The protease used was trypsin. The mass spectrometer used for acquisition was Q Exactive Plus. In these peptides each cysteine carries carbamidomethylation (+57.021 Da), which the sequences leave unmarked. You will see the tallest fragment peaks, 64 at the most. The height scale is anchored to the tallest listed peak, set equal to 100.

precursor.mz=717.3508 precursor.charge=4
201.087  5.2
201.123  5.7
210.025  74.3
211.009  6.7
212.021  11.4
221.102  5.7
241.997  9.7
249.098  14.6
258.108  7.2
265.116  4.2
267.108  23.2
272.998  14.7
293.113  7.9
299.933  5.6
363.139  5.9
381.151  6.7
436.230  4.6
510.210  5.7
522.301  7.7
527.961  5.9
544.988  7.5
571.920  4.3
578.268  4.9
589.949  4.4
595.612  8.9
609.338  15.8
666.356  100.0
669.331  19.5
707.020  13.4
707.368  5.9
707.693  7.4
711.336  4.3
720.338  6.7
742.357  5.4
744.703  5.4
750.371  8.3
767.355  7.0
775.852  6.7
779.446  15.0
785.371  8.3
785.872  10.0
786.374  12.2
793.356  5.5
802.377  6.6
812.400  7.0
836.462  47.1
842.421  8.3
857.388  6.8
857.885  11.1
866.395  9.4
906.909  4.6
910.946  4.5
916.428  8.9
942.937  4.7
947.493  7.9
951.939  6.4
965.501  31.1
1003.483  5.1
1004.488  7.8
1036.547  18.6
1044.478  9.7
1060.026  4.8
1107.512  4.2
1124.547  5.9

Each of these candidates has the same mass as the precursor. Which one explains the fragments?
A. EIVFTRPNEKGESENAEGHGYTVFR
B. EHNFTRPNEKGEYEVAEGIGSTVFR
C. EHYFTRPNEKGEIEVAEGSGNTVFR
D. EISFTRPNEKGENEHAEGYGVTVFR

Candidate B: EHNFTRPNEKGEYEVAEGIGSTVFR. Matched fragment ions of the b and y series: 1 for A, 13 for B, 2 for C and 1 for D.

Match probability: 99%
Matched peaks: 201.087: int. AE; 201.123: int. TV; 249.098: b2-H2O; 258.108: int. AEG; 267.108: b2; 293.113: int. EY; 363.139: b3-H2O; 381.151: b3; 510.210: b4-H2O; 522.301: y4; 609.338: y5; 666.356: y6; 711.336: b12-H2O++; 720.338: b12++; 767.355: b6-H2O; 779.446: y7; 785.371: b6; 793.356: b13-NH3++; 836.462: y8; 857.388: b14-H2O++; 857.885: b14-NH3++; 866.395: b14++; 906.909: b15-H2O++; 942.937: b16-NH3++; 947.493: y9-H2O; 965.501: y9; 1036.547: y10; 1044.478: b18++; 1107.512: b9-H2O